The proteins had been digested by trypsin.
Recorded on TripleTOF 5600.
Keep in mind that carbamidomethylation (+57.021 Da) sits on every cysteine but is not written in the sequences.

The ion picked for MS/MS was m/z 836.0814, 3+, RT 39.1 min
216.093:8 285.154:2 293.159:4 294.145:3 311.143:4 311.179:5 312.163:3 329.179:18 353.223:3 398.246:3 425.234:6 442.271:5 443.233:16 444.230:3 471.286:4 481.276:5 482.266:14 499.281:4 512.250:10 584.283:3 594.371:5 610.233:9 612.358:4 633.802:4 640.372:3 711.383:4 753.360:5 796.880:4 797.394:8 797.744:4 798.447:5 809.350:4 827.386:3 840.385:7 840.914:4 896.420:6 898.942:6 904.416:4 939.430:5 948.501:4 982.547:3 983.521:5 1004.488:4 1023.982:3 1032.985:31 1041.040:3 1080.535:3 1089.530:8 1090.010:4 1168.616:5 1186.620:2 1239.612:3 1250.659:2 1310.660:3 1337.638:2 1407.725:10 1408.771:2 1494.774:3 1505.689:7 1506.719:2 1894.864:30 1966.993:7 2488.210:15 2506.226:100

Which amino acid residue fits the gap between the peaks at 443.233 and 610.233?
Difference 167.000, in line with serine (S) with phosphorylation (residue mass 166.998).

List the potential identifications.
QSLIGISQSSPAAGEALSAKS(ph)PNGR - 99%

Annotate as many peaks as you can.
329.179 (b3) | 425.234 (b4-NH3) | 442.271 (b4) | 443.233 (y4) | 481.276 (b5-H2O) | 482.266 (b5-NH3) | 499.281 (b5) | 512.250 (y5-H3PO4) | 594.371 (b6-H2O) | 610.233 (y5) | 633.802 (y12++) | 711.383 (y7-H3PO4) | 753.360 (y15++) | 796.880 (y16++) | 840.385 (y17++) | 898.942 (y19-H3PO4++) | 904.416 (y18++) | 939.430 (y19-NH3++) | 982.547 (y10-H3PO4) | 983.521 (b10-H2O) | 1004.488 (y20++) | 1023.982 (b21-NH3++) | 1032.985 (y21++) | 1080.535 (y10) | 1089.530 (y22++) | 1168.616 (y12-H3PO4) | 1310.660 (y14-H3PO4) | 1337.638 (y13) | 1407.725 (y15-H3PO4) | 1494.774 (y16-H3PO4) | 1505.689 (y15) | 1894.864 (y19) | 1966.993 (y21-H3PO4) | 2506.226 (prec)

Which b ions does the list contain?
b3, b4 and b5.

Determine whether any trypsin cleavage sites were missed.
The peptide has 1, after K20.